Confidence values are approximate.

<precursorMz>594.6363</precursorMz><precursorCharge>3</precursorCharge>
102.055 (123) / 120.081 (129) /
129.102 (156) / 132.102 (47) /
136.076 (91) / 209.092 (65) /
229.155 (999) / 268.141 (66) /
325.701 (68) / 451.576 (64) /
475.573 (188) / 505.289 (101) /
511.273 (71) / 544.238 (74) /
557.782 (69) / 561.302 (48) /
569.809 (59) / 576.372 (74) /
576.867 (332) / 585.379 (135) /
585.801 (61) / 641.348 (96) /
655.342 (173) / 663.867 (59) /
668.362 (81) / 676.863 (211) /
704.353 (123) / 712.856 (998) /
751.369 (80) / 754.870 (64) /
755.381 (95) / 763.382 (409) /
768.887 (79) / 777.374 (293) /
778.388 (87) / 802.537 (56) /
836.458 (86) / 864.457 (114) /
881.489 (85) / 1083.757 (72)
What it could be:
* [Gln->pyro-Glu]-QRSRAWLKEGGGDEPL	99%
PTMs: cyclisation to pyroglutamate on the N-terminus
Molecular formula: C77H120N24O25
Backbone bonds with an ion: 8 of 15
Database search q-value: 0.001
Observed mass: 1780.887 Da
Order not fixed by the main ion series: Q1-R2, S3-R4, A5-K8
Peaks accounted for: y2 (229.155), b13++ (712.856), b14++ (777.374), b12++ (655.342), imm E (102.055), b7-NH3 (864.457), b8++ (505.289), b6-NH3 (751.369), b4 (511.273), b2 (268.141), b9++ (569.809), b9-NH3++ (561.302), y1 (132.102)

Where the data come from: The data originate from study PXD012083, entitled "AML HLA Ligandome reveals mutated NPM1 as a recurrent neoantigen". Organism(s): Homo sapiens. Recorded for this sample: material: peripheral blood mononuclear cells; clinical group: acute myeloid leukemia; extract: HLA-bound peptides (immunoprecipitation). The peptides were analyzed without enzymatic digestion. Precursors were fragmented using HCD.